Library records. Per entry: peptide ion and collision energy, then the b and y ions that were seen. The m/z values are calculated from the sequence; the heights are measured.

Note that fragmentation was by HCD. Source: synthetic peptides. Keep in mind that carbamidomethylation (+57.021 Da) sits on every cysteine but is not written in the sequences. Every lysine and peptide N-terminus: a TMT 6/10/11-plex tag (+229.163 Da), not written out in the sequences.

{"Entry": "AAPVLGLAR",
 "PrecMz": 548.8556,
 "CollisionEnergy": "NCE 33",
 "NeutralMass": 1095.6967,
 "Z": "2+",
 "mz_array": [175.119, 246.156, 301.207, 359.240, 363.237, 372.244, 398.756, 416.262, 469.297, 529.346, 568.366, 628.414, 681.450, 725.467, 738.471, 796.504, 851.555, 922.592],
 "intensity_array": [100, 6, 71, 3, 2, 94, 1, 8, 4, 8, 50, 2, 23, 60, 60, 32, 24, 17],
 "ion": ["y1", "y2", "b1", "y3", "y7^2+", "b2", "y8^2+", "y4", "b3", "y5", "b4", "y6", "b5", "y7", "b6", "y8", "b7", "b8"]}

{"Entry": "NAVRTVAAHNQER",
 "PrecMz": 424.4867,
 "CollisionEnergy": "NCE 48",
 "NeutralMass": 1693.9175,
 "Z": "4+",
 "mz_array": [175.119, 304.162, 335.714, 342.165, 344.213, 386.237, 415.250, 432.220, 435.772, 471.290, 506.809, 514.319, 546.263, 683.322, 825.396, 870.536, 941.573],
 "intensity_array": [100, 24, 55, 8, 59, 42, 65, 20, 46, 57, 15, 34, 48, 8, 3, 5, 4],
 "ion": ["y1", "y2", "b4^2+", "y5^2+", "b1", "b5^2+", "b2", "y3", "b6^2+", "b7^2+", "b8^2+", "b3", "y4", "y5", "y7", "b6", "b7"]}

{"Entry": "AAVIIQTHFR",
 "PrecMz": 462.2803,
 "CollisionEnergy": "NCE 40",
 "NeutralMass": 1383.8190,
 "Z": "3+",
 "mz_array": [175.119, 230.127, 280.651, 301.207, 322.187, 372.244, 459.246, 471.313, 560.294, 584.397, 688.353, 697.481, 801.437, 914.521],
 "intensity_array": [14, 5, 2, 7, 10, 46, 12, 100, 21, 46, 22, 5, 9, 1],
 "ion": ["y1", "y3^2+", "y4^2+", "b1", "y2", "b2", "y3", "b3", "y4", "b4", "y5", "b5", "y6", "y7"]}

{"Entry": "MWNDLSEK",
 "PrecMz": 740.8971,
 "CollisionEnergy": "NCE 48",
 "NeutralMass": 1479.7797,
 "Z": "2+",
 "mz_array": [361.211, 376.276, 505.318, 547.290, 592.350, 661.333, 705.434, 776.360, 820.461, 889.444, 934.504, 976.476, 1105.519, 1120.584],
 "intensity_array": [100, 44, 12, 17, 18, 13, 12, 48, 4, 4, 3, 2, 1, 2],
 "ion": ["b1", "y1", "y2", "b2", "y3", "b3", "y4", "b4", "y5", "b5", "y6", "b6", "b7", "y7"]}

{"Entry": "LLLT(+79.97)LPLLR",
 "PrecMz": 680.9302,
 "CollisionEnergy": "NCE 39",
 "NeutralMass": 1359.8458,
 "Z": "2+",
 "mz_array": [175.119, 343.254, 456.338, 498.340, 569.422, 611.424],
 "intensity_array": [100, 87, 67, 50, 26, 40],
 "ion": ["y1", "b1", "b2", "y4", "b3", "y5"]}

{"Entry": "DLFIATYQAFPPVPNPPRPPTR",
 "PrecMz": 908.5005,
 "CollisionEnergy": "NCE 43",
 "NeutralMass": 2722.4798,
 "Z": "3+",
 "mz_array": [175.119, 345.197, 373.219, 410.743, 458.281, 470.272, 516.291, 605.350, 614.352, 662.878, 718.434, 789.471, 820.479, 890.518, 917.492, 1031.574, 1053.582, 1181.640, 1227.696, 1252.677, 1324.748],
 "intensity_array": [18, 45, 2, 13, 41, 25, 26, 100, 4, 19, 72, 68, 11, 50, 4, 18, 8, 11, 7, 6, 7],
 "ion": ["y1", "b1", "y3", "y7^2+", "b2", "y4", "y9^2+", "b3", "y11^2+", "y12^2+", "b4", "b5", "y7", "b6", "y16^2+", "y9", "b7", "b8", "y11", "b9", "y12"]}

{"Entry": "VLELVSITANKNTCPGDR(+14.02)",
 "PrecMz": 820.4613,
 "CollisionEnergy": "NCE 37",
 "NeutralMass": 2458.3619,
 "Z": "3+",
 "mz_array": [189.135, 329.239, 442.323, 458.236, 571.365, 595.811, 618.266, 652.833, 684.449, 688.351, 719.314, 738.875, 783.518, 795.417, 833.357, 838.933, 870.550, 871.035, 888.467, 945.009, 1001.574, 1009.531, 1066.073, 1136.125, 1304.658, 1375.695, 1476.743, 1676.859],
 "intensity_array": [100, 66, 32, 31, 64, 5, 10, 9, 52, 12, 7, 13, 41, 7, 15, 16, 22, 13, 10, 13, 9, 12, 20, 16, 7, 5, 6, 9],
 "ion": ["y1", "b1", "b2", "y4", "b3", "y8^2+", "y5", "y9^2+", "b4", "y10^2+", "y6", "y11^2+", "b5", "y12^2+", "y7", "y13^2+", "b6", "b12^2+", "y14^2+", "y15^2+", "b14^2+", "y16^2+", "y17^2+", "b17^2+", "y9", "y10", "y11", "y13"]}

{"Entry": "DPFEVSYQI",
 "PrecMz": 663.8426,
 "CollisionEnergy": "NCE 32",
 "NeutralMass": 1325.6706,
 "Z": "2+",
 "mz_array": [132.102, 260.160, 345.197, 423.224, 442.250, 589.318, 718.361, 817.429, 885.435, 904.461, 1067.525, 1195.583],
 "intensity_array": [4, 20, 22, 5, 6, 27, 100, 49, 3, 67, 13, 6],
 "ion": ["y1", "y2", "b1", "y3", "b2", "b3", "b4", "b5", "y7", "b6", "b7", "b8"]}